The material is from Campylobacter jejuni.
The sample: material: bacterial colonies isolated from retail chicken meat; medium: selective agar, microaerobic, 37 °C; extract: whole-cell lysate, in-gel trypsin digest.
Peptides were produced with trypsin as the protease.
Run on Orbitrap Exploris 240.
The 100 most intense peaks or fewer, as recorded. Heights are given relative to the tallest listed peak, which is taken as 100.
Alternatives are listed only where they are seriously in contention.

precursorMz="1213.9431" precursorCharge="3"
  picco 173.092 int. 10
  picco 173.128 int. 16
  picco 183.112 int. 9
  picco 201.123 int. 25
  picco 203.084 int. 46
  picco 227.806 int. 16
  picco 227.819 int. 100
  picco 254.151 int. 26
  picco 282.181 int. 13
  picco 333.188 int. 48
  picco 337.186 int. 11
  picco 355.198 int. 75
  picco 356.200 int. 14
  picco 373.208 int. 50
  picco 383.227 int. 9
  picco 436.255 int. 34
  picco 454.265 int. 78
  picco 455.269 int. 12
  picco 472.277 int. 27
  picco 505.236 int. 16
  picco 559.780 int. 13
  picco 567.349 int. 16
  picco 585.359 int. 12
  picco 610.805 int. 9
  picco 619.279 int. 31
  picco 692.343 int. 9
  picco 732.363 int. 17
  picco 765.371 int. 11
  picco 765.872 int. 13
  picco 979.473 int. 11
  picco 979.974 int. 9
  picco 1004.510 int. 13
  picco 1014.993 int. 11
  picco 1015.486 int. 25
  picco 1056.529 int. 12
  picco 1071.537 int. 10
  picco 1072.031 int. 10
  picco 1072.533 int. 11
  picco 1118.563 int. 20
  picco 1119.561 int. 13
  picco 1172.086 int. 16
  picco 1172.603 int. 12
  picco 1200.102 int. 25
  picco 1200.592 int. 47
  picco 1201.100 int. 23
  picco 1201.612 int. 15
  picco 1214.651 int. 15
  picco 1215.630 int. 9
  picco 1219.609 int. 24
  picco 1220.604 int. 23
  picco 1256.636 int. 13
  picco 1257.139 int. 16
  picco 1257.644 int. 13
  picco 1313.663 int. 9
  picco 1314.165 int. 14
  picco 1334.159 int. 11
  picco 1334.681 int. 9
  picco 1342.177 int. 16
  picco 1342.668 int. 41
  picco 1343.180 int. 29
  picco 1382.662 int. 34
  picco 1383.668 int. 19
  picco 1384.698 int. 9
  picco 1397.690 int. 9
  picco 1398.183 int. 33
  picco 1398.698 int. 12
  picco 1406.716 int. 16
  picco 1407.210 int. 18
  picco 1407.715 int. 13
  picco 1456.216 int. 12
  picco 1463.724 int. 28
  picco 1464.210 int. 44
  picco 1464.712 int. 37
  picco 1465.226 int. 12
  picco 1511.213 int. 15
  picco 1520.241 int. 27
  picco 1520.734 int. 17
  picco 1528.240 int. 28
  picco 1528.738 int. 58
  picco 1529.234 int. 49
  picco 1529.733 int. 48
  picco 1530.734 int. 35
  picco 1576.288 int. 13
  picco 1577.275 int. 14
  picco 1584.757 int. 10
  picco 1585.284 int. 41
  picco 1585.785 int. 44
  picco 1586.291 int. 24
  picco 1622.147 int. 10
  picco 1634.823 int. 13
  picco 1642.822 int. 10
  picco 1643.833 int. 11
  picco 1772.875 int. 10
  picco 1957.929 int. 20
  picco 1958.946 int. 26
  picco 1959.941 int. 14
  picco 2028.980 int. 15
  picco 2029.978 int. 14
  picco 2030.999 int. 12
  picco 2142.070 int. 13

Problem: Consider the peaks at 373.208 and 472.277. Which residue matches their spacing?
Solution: The gap equals 99.069 and corresponds to valine (V), which has a residue mass of 99.068.

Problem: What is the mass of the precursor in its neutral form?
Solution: The m/z less the proton mass (1.00728), all multiplied by 3, is 3638.807 Da.

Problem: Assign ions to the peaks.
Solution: 333.188 -> y3 +TGR, 505.236 -> y5 +GD, 619.279 -> y6 +N, 732.363 -> y7 +L, 1004.510 -> y10 +GSK, 1118.563 -> y11 +N, 559.780 -> y11(2+), 1219.609 -> y12 +T, 1382.662 -> y13 +Y, 765.371 -> y14(2+) +F, 1642.822 -> y15 +I, 1957.929 -> y18 +GEE, 979.473 -> y18(2+), 2028.980 -> y19 +A, 1014.993 -> y19(2+), 2142.070 -> y20 +L, 1071.537 -> y20(2+), 1200.102 -> y23(2+) +GSL, 1256.636 -> y24(2+) +L, 1313.663 -> y25(2+) +N, 1342.177 -> y26(2+) +G, 1463.724 -> y28(2+) +DQ, 1528.240 -> y29(2+) +E, 1584.757 -> y30(2+) +I, 173.092 -> b2 +AT, 373.208 -> b4 +VT, 472.277 -> b5 +V, 585.359 -> b6 +I, 1397.690 -> y27-17(2+), 1576.288 -> y30-17(2+), 254.151 -> b3-18, 355.198 -> b4-18, 454.265 -> b5-18, 567.349 -> b6-18, 173.128 -> int. TV-28, 183.112 -> int. TV-18, 201.123 -> int. TV, 356.200 -> b4-18 13C, 455.269 -> b5-18 13C, 765.872 -> y14(2+) 13C, 979.974 -> y18(2+) 13C, 1015.486 -> y19(2+) 13C, 1072.031 -> y20(2+) 13C, 1072.533 -> y20(2+) 13C2, 1119.561 -> y11 13C, 1220.604 -> y12 13C, 1257.139 -> y24(2+) 13C, 1257.644 -> y24(2+) 13C2, 1314.165 -> y25(2+) 13C, 1342.668 -> y26(2+) 13C, 1343.180 -> y26(2+) 13C2, 1383.668 -> y13 13C, 1528.738 -> y29(2+) 13C, 1529.234 -> y29(2+) 13C2, 1529.733 -> y29(2+) 13C3, 1643.833 -> y15 13C, 1958.946 -> y18 13C, 1959.941 -> y18 13C2, 2029.978 -> y19 13C

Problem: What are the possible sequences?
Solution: ATVTVIEDQGNLGSLLAGEEIFYTNGSKLNGDTGR
Chance of being right: 99%

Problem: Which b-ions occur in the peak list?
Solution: b2, b4, b5 and b6.